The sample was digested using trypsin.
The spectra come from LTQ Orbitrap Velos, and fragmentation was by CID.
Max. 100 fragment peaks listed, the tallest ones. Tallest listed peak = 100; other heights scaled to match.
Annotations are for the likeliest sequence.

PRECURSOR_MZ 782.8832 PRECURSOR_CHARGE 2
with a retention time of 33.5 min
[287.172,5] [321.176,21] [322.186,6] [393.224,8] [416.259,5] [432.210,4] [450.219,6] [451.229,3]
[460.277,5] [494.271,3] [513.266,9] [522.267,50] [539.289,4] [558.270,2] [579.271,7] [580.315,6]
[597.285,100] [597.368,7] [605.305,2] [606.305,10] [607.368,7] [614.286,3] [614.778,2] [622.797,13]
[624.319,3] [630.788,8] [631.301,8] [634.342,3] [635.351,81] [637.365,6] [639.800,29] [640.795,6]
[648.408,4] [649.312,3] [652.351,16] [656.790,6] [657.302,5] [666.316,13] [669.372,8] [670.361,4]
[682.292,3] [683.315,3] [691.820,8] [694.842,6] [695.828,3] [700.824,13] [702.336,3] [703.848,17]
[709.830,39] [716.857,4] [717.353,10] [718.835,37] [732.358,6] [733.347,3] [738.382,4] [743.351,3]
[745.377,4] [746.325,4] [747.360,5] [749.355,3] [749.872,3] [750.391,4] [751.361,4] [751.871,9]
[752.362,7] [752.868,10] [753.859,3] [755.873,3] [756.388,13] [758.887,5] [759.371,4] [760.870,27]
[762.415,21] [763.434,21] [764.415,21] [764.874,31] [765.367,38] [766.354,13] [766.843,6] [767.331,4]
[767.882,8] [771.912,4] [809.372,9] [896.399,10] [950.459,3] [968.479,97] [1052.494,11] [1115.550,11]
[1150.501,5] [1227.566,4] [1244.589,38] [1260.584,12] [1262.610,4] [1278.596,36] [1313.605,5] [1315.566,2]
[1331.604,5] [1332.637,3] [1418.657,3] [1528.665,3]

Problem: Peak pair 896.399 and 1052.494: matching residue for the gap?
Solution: Delta = 156.095; match: arginine (R) (residue mass 156.101).

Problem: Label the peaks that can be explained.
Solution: 597.285: y5; 968.479: b9; 709.830: b13^2+; 1244.589: b11; 1278.596: y11; 639.800: y11^2+; 321.176: y3; 703.848: y12^2+; 666.316: b12^2+; 700.824: b13-18^2+; 622.797: b11^2+; 1260.584: y11-18; 1052.494: y9; 1115.550: b10; 896.399: y8; 513.266: b5; 809.372: y7; 669.372: b6; 630.788: y11-18^2+; 579.271: y5-18; 694.842: y12-18^2+; 732.358: y13^2+; 450.219: y4; 657.302: b12-18^2+; 1331.604: b12; 287.172: b3; 1313.605: b12-18; 432.210: y4-18; 1227.566: b11-17; 738.382: b7-18; 950.459: b9-18; 1418.657: b13; 614.286: b11-17^2+; 558.270: b10^2+

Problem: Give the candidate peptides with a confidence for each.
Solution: TGKPERSPDFESSK
Confidence in the match: confident, 99%